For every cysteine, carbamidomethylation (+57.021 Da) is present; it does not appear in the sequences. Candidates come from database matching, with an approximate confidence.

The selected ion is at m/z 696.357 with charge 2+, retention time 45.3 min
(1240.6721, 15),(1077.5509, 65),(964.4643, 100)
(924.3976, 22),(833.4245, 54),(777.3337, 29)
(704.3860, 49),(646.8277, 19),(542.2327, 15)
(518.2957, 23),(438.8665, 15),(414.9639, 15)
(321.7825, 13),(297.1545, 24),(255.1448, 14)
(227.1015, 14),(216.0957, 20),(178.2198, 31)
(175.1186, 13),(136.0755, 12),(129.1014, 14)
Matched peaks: 175.1186 y1 | 216.0957 int(SQ) | 297.1545 b3-H2O | 518.2957 y4 | 646.8277 y10++ | 704.3860 y5 | 833.4245 y6 | 964.4643 y7 | 1077.5509 y8
Putative peptide: VSQLMEWTNKR
ID confidence: 0.99
Calculated monoisotopic mass: 1390.7027 Da; Bonds covered: 7 of 10; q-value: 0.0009; Protein match: Dolichyl-diphosphooligosaccharide--protein glycosyltransferase subunit MAGT1 (MAGT1, Q9H0U3); Position in protein: 41-51; Taxon: Homo sapiens; Precursor neutral mass: 1390.699 Da; Stretches of unproven order: S2-Q3, T8-K10

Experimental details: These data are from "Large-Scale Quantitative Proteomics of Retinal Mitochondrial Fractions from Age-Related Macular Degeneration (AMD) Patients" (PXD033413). Organism of origin: Homo sapiens. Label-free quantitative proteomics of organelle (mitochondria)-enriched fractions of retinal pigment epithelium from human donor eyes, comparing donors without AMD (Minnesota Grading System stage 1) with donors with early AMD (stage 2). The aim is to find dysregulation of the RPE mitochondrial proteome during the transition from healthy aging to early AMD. Experimental condition: material: retinal pigment epithelium, organelle-enriched fraction; clinical group: no AMD (Minnesota Grading System stage 1). The protein sample was treated with trypsin for digestion. Instrument | Orbitrap Fusion Lumos.